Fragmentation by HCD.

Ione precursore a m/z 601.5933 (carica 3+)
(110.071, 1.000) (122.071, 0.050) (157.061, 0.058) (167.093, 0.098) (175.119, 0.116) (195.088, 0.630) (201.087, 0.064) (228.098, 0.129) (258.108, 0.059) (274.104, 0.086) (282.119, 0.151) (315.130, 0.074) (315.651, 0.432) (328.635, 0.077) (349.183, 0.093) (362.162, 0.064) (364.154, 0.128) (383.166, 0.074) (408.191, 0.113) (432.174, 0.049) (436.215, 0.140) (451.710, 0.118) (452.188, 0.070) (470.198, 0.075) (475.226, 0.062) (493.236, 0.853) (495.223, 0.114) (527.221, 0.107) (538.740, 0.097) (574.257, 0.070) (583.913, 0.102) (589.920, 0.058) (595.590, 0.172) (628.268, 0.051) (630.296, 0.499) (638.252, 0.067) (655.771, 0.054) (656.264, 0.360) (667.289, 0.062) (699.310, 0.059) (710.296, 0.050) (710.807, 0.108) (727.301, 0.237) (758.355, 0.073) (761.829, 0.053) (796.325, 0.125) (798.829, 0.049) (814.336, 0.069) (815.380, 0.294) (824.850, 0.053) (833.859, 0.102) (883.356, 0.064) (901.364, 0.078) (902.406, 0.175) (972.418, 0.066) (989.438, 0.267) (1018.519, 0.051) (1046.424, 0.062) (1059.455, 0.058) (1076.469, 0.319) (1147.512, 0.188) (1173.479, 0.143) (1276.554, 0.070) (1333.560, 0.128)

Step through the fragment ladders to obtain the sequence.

Precursor record: m/z 601.5933 | charge 3+ | neutral mass 1801.758 Da.

Reading from the C-terminal end, the y series starts at water plus a proton (19.018):
y1 175.119: +156.101 = R
y3 349.183: +174.064 = a gap consistent with S + S
y4 436.215: +87.032 = S
y5 493.236: +57.021 = G
y6 630.296: +137.060 = H
y7 758.355: +128.059 = Q
y8 815.380: +57.025 = G
y9 902.406: +87.026 = S
y10 989.438: +87.032 = S
y11 1076.469: +87.031 = S
y12 1147.512: +71.043 = A
y13 1276.554: +129.042 = a gap consistent with E
y14 1333.560: +57.006 = G
Delta mass, final y ion to intact peptide (MH+): 469.21 = a gap that this step does not resolve

b ladder from the N-terminus, baseline proton = 1.007:
b2 195.088: +194.081 = possibly G + H
b3 282.119: +87.031 = S
b4 383.166: +101.047 = T
b5 470.198: +87.032 = S
b6 527.221: +57.023 = G
b7 656.264: +129.043 = a gap consistent with E
b8 727.301: +71.037 = A
b9 814.336: +87.035 = S
b10 901.364: +87.028 = S
b(n) 1173.479: +272.115 = a gap that this step does not resolve

Combined: (194.081 Da)STSG(129.043 Da)ASSSGQHGS(174.064 Da)R. These steps give only the mass of each gap.

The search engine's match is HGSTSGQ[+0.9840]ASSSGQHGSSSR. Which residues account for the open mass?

194.081 = HG (calculated 194.080)
129.043 = Q[+0.9840] (calculated 129.043)
174.064 = SS (calculated 174.064)
Whole peptide: calculated 1801.758 Da, measured 1801.758.

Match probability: 99%
Annotated peaks: y1 = 175.119, y3 = 349.183, y4 = 436.215, y5 = 493.236, y6 = 630.296, y6++ = 315.651, y7 = 758.355, y8 = 815.380, y8++ = 408.191, y9 = 902.406, y9++ = 451.710, y10 = 989.438, y10++ = 495.223, y11 = 1076.469, y11++ = 538.740, y12 = 1147.512, y12++ = 574.257, y13 = 1276.554, y14 = 1333.560, y14++ = 667.289, y15++ = 710.807, b2 = 195.088, b3 = 282.119, b4 = 383.166, b5 = 470.198, b6 = 527.221, b7 = 656.264, b7++ = 328.635, b8 = 727.301, b8++ = 364.154, b9 = 814.336, b10 = 901.364, b13 = 1173.479, b14++ = 655.771, y5-H2O = 475.226, y10-NH3 = 972.418, y18-NH3++ = 824.850, b5-H2O = 452.188, b7-H2O = 638.252, b9-H2O = 796.325, b10-H2O = 883.356, a2 = 167.093, a7 = 628.268, a8 = 699.310, precursor-H2O+++ = 595.590, int. Q[+0.9840]A = 201.087, int. GQ[+0.9840]A = 258.108, int. SGQ[+0.9840] = 274.104, imm. H = 110.071